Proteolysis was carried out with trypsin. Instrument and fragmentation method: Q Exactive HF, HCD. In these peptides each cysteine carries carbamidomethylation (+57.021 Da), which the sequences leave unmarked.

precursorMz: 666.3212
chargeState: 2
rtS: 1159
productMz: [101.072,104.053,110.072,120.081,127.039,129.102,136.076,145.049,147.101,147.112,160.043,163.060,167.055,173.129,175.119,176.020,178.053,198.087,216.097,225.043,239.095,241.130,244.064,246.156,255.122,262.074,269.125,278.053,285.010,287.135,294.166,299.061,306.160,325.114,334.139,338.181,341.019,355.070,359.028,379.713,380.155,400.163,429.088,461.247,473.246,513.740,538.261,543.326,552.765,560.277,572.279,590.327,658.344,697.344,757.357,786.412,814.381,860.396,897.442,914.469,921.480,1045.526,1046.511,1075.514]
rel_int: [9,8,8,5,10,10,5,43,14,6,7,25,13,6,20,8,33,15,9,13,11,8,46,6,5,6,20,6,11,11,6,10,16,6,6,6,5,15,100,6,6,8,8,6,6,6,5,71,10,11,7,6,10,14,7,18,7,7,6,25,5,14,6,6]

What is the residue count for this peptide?
The peptide is 13 residues long.

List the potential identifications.
GGTAMQQDPSLAR
Chance of being right: 0.99

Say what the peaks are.
imm Q (101.072) | imm M (104.053) | y1 (175.119) | b3-H2O (198.087) | b3 (216.097) | y2 (246.156) | b4-H2O (269.125) | b4 (287.135) | b5-H2O (400.163) | y5 (543.326) | y7 (786.412) | y8-NH3 (897.442) | y8 (914.469)

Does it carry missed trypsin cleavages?
None present.

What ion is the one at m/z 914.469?
m/z: 914.469 | Ion: y8 | Description: the last 8 residues (QQDPSLAR), charge 1+

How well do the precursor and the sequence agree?
The deviation from the calculated m/z of 666.3223 is -1.6 ppm.

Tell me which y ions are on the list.
y1, y2, y5, y7 and y8.